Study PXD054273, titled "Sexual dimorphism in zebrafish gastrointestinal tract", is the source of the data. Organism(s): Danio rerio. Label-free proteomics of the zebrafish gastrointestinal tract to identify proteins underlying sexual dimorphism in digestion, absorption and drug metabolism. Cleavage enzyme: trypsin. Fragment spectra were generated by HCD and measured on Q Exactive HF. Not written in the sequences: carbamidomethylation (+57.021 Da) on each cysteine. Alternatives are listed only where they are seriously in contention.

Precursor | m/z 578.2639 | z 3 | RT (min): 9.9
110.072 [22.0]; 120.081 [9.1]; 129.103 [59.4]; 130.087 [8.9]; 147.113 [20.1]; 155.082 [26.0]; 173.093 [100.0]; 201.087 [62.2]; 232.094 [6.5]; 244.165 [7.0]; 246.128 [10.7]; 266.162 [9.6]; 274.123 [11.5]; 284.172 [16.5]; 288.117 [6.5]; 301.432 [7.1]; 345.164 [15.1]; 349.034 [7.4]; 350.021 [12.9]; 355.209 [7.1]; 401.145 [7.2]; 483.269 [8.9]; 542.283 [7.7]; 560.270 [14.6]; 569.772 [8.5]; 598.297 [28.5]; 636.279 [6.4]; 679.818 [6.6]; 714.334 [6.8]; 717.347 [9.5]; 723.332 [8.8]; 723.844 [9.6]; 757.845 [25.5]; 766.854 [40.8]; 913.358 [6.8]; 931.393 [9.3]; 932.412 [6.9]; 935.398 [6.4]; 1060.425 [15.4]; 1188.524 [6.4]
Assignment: AESSGLKEDW[Dioxidation]DQAHK (90%)
Molecular formula: C72H109N21O29
Monoisotopic mass: 1731.7700 Da
Share of listed intensity explained: 71%
Bonds covered: 11 of 14
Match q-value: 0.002
Organism: Danio rerio
Neutral mass: 1731.770 Da
Peak annotations:
- imm. H, 110.072
- y1-H2O, 129.103
- y1-NH3, 130.087
- y1, 147.113
- a2, 173.093
- b2, 201.087
- int(SSG), 232.094
- y2-H2O, 266.162
- y2, 284.172
- b3, 288.117
- y3, 355.209
- y4, 483.269
- y5, 598.297
- y11²⁺, 679.818
- y12-H2O²⁺, 714.334
- y12²⁺, 723.332
- y13-H2O²⁺, 757.845
- y13²⁺, 766.854
- y7, 931.393
- y8, 1060.425
- y9, 1188.524